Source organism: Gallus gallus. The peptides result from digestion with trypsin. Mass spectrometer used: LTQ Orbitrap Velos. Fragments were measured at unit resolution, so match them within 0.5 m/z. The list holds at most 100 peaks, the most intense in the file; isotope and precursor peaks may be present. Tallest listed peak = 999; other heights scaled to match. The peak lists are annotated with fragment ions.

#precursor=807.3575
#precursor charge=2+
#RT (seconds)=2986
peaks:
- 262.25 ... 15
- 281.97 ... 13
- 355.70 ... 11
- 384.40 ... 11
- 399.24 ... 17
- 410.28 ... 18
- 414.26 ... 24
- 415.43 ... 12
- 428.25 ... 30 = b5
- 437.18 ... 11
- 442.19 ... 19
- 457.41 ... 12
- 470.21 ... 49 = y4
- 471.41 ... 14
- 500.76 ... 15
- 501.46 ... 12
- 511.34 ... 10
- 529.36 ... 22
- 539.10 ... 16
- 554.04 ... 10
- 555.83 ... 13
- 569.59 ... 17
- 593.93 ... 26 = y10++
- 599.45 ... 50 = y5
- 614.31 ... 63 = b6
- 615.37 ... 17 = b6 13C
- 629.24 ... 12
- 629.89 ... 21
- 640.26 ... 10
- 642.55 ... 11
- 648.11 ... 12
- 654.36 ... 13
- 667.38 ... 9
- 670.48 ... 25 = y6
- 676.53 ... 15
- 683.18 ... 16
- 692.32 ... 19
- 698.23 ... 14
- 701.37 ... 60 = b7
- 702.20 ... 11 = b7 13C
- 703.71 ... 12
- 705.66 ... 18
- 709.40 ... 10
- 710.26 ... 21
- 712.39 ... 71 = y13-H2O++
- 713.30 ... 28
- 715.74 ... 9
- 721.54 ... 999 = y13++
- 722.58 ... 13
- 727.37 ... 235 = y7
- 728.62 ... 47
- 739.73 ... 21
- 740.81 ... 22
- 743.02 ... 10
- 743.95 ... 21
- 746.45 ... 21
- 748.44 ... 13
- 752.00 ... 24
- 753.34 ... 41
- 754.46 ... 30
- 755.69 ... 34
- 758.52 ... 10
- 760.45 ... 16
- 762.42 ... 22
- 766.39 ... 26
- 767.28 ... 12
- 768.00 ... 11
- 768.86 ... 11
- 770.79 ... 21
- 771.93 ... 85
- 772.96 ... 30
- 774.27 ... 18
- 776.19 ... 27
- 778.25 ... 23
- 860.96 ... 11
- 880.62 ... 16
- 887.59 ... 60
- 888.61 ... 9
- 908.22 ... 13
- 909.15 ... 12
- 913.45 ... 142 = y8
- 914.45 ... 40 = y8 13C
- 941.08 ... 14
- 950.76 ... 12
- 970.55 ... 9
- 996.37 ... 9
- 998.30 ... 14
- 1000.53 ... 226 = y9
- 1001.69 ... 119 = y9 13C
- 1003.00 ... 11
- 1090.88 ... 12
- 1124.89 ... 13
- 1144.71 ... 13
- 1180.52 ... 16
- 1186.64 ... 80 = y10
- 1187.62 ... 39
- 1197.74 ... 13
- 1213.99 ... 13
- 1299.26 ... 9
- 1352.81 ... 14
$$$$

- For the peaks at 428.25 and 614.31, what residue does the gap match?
  Observed 186.06, residue mass 186.08, matched to tryptophan (W).

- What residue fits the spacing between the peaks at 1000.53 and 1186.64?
  Observed 186.11, residue mass 186.08, matched to tryptophan (W).

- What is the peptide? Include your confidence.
  GDPSAWSWGAEAHSR
How sure: 99%
Could also be: -

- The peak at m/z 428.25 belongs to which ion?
  m/z 428.25 is labelled b5, which refers to the first 5 residues (GDPSA), charge 1+.

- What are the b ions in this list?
  b5, b6 and b7.